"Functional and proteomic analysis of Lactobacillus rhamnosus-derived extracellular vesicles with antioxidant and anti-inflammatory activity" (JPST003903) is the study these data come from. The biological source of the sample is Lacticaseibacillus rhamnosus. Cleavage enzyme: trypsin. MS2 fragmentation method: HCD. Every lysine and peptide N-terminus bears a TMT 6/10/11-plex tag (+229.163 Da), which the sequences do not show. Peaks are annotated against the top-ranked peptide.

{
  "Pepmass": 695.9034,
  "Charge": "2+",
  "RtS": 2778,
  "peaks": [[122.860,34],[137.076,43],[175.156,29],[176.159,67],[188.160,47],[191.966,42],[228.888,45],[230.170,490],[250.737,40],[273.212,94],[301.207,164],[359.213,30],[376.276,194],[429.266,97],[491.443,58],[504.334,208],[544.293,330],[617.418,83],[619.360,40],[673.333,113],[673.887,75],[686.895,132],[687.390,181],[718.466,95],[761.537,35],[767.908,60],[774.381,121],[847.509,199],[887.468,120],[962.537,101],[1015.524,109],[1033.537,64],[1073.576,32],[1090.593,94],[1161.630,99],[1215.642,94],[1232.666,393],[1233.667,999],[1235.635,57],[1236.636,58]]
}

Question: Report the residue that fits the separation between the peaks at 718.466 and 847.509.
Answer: The spacing of 129.043 matches glutamate (E), whose residue mass is 129.043.

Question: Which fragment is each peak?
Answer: y1 +K 376.276, y2 +Q 504.334, y3 +I 617.418, y4 +T 718.466, y5 +E 847.509, y6 +D 962.537, y7 +Q 1090.593, b1 +A 301.207, b2 +Q 429.266, b3 +D 544.293, b4 +E 673.333, b5 +T 774.381, b6 +I 887.468, b7 +Q 1015.524, y7-NH3 1073.576, a1 273.212, p-H2O++ 686.895, p-NH3++ 687.390, tag ion 230.170

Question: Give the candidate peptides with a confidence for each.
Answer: AQDETIQK [high]

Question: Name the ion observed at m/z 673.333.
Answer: What appears at m/z 673.333 is b4, namely the first 4 residues (AQDE), charge 1+.

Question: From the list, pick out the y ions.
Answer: y1, y2, y3, y4, y5, y6 and y7.